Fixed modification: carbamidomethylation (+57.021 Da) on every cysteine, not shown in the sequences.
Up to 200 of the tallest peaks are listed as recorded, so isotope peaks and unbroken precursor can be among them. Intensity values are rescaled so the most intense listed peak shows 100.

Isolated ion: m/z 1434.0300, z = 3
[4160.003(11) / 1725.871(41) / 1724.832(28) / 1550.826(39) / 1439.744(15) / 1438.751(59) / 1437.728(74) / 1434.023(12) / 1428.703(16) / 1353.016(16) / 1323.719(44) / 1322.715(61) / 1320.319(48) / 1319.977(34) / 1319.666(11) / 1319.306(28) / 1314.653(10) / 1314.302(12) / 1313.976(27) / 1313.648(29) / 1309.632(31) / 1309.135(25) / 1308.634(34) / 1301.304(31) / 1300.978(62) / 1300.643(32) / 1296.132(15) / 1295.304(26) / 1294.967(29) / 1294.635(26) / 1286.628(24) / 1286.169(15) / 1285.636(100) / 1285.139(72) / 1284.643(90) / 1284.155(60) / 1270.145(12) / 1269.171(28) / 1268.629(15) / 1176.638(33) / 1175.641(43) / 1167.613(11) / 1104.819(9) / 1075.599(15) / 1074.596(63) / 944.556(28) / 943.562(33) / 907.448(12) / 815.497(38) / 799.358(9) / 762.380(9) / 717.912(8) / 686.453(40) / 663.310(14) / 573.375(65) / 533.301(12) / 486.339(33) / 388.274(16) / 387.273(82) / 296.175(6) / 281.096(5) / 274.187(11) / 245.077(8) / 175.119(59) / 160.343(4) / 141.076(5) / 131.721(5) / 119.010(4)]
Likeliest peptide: ESPTLDKTCPFLERVYREDVGPCLDFTMQELSVLVR (strong)
Mods: only the fixed ones
Formula: C188H299N49O60S3
Theoretical neutral mass: 4299.1014 Da
Precursor mass error: -7.7 ppm
Matched intensity: 39%
Protein's organism: Homo sapiens
Neutral mass: 4299.068 Da
Order taken from the database: E1-R14, V15-C23
Fragment assignments:
ion	m/z
y1	175.12
y2	274.19
y3	387.27
y4	486.34
y5	573.38
y6	686.45
y7	815.50
y8	943.56
y9	1074.60
y10	1175.64
y11	1322.72
y12	1437.73
y13	1550.83
y22 2+	1313.65
internal ED	245.08
y3 isotope	388.27
y9 isotope	1075.60
y10 isotope	1176.64
y11 isotope	1323.72

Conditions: Origin (species): Homo sapiens. Enzymatic digestion was performed using trypsin. The fragmentation method was HCD.